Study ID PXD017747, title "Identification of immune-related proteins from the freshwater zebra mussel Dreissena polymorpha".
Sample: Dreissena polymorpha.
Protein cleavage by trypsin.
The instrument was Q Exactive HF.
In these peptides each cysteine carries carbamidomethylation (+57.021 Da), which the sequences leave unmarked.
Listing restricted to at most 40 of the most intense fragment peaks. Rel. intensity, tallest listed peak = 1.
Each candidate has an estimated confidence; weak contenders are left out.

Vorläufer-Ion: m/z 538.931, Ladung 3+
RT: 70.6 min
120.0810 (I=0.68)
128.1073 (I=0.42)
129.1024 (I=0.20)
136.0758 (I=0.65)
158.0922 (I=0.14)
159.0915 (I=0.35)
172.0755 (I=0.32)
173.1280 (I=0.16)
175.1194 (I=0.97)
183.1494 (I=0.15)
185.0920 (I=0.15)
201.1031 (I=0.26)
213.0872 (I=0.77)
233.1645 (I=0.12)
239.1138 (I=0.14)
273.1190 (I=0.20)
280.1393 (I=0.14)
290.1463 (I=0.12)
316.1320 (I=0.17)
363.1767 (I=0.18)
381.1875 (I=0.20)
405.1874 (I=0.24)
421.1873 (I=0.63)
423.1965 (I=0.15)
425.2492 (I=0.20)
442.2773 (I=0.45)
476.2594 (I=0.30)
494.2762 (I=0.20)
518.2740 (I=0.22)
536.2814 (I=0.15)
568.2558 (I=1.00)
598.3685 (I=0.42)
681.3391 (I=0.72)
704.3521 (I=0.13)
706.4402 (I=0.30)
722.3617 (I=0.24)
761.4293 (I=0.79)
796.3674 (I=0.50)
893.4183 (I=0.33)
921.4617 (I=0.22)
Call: (ac)-AAHTLWPDLFMDR (70%)
Neutral mass: 1613.771 Da
Peak assignments: 120.0810 immonium F | 158.0922 y1-17 | 159.0915 immonium W | 175.1194 y1 | 185.0920 b2 | 213.0872 int(PD) | 239.1138 int(HT) | 273.1190 y2-17 | 290.1463 y2 | 405.1874 b4-18 | 421.1873 y3 | 423.1965 b4 | 518.2740 b5-18 | 536.2814 b5 | 568.2558 y4 | 681.3391 y5 | 704.3521 b6-18 | 722.3617 b6 | 796.3674 y6 | 893.4183 y7